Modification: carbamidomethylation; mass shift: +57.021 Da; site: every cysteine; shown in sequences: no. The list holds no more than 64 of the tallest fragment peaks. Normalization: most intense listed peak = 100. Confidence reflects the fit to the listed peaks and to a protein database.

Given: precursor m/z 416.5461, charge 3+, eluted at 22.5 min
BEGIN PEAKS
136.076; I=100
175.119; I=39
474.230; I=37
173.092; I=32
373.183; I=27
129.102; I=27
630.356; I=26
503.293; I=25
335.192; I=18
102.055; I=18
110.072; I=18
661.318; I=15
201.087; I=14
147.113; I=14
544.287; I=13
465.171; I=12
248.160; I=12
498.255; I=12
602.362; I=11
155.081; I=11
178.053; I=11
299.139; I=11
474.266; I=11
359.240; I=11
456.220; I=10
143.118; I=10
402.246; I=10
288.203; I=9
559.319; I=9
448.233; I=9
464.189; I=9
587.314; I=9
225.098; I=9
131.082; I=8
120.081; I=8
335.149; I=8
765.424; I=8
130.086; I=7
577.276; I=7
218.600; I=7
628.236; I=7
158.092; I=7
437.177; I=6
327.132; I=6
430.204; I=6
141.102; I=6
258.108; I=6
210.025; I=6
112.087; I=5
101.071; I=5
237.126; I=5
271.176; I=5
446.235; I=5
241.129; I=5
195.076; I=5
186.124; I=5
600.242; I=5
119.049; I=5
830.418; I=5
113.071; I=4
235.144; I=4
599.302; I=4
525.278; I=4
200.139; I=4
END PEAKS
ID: RTDTIYYSTK
Confidence: 0.99
Modified residues: none
Molecular formula: C55H86N14O19
Error: -2.3 ppm
Matched intensity: 40%
Stretches of unproven order: R1-D3
Peak assignments:
147.113	y1
248.160	y2
335.192	y3
498.255	y4
661.318	y5
373.183	b3
474.230	b4
587.314	b5
129.102	y1-H2O
130.086	y1-NH3
241.129	b2-NH3
456.220	b4-H2O
446.235	a4
559.319	a5
112.087	immonium R-NH3
136.076	immonium Y

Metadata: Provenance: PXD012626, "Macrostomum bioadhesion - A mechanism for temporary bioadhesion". The sample material stems from Macrostomum lignano. Sample conditions: strain: DV1; material: adhesive footprints. Peptides were produced with trypsin as the protease. For these measurements the instrument was Q Exactive and fragmentation was done by HCD.